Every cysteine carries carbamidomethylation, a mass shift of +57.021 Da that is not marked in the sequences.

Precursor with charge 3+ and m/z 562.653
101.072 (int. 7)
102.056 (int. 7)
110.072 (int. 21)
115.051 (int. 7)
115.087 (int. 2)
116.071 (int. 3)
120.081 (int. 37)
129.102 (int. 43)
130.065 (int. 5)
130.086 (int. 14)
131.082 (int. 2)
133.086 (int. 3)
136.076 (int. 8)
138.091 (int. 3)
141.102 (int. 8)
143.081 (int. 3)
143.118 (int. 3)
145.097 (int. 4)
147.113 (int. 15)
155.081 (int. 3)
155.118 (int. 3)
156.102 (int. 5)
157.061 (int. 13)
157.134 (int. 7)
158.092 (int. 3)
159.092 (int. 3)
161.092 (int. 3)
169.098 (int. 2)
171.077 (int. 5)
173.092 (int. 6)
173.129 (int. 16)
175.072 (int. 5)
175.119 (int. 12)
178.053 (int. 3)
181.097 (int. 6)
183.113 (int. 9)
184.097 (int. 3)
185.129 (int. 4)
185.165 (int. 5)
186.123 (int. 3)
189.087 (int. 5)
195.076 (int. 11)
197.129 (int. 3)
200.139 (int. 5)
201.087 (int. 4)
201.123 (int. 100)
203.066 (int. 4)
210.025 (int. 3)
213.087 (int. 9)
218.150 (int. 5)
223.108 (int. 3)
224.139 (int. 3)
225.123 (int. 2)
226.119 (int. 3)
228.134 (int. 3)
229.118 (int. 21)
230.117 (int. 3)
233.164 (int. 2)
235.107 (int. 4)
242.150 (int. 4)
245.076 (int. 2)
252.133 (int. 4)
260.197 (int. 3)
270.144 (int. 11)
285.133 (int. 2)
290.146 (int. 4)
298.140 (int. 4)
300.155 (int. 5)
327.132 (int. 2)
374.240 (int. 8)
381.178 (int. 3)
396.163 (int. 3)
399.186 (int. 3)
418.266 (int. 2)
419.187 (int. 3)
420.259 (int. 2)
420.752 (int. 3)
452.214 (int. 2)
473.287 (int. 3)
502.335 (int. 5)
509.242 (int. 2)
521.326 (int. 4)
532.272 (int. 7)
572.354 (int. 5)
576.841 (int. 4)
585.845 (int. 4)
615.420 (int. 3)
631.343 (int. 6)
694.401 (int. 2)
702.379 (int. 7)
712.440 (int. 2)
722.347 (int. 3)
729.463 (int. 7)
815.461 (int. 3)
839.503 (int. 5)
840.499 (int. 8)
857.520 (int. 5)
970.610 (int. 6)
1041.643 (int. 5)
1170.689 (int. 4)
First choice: DLSTVEALQNLKNLK 0.99
Theoretical neutral mass: 1684.9359 Da
Explained intensity: 43%
From protein: Acidic leucine-rich nuclear phosphoprotein 32 family member E (ANP32E, Q9BTT0)
Residues: 102-116
Residues the ladder does not order: D1-L2, S3-V5
Labelled peaks:
ion	m/z
y1	147.113
y2	260.197
y3	374.240
y4	502.335
y5	615.420
y6	729.463
y7	857.520
y8	970.610
y9	1041.643
y9++	521.326
y10	1170.689
y10++	585.845
b2	229.118
y1-H2O	129.102
y1-NH3	130.086
y6-NH3	712.440
y7-NH3	840.499
y7-NH3++	420.752
y10-H2O++	576.841
b3-H2O	298.140
b4-H2O	399.186
a2	201.123
int. VEA	300.155
imm(Q)	101.072
imm(E)	102.056

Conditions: The biological source of the sample is Homo sapiens. The sample: material: peripheral blood mononuclear cells; treatment: inflammatory stimulation plus dexamethasone; extract: cytoplasmic proteins. Proteins were digested with trypsin. Fragmentation by HCD.